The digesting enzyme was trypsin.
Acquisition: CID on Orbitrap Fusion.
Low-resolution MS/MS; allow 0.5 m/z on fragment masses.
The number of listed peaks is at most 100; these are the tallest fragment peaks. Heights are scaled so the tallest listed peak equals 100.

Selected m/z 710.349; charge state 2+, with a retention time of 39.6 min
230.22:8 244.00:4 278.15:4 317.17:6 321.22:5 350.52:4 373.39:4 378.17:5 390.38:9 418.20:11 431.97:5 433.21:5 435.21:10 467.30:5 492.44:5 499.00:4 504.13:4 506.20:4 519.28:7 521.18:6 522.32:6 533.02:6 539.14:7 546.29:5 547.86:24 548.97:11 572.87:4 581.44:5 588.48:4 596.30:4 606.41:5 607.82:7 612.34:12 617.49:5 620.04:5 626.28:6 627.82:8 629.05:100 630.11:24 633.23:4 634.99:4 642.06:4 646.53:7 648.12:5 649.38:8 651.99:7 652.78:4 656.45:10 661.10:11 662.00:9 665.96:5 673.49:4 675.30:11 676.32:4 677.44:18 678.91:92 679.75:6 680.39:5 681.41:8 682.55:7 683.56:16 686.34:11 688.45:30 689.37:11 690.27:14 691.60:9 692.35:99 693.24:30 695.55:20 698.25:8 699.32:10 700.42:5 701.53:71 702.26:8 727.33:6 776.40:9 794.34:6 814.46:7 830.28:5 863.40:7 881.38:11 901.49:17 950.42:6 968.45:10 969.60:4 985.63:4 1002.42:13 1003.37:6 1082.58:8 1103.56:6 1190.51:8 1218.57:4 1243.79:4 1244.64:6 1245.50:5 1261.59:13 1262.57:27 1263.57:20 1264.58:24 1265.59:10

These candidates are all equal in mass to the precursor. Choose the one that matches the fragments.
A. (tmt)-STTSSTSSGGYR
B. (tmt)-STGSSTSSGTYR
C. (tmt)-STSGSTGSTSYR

Best fit: A
Count the b and y ions that match: 17 for A, 7 for B and 7 for C.

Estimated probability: 0.99
Identified fragments:
539.14 y(5)
626.28 y(6)
727.33 y(7)
901.49 y(9)
1002.42 y(10)
317.17 b(1)
418.20 b(2)
519.28 b(3)
606.41 b(4)
794.34 b(6)
881.38 b(7)
968.45 b(8)
1082.58 b(10)
378.17 y(3)-NH3
435.21 y(4)-NH3
521.18 y(5)-H2O
675.30 b(5)-H2O
776.40 b(6)-H2O
863.40 b(7)-H2O
950.42 b(8)-H2O
701.53 p-H2O++
969.60 b(8) iso1
1003.37 y(10) iso1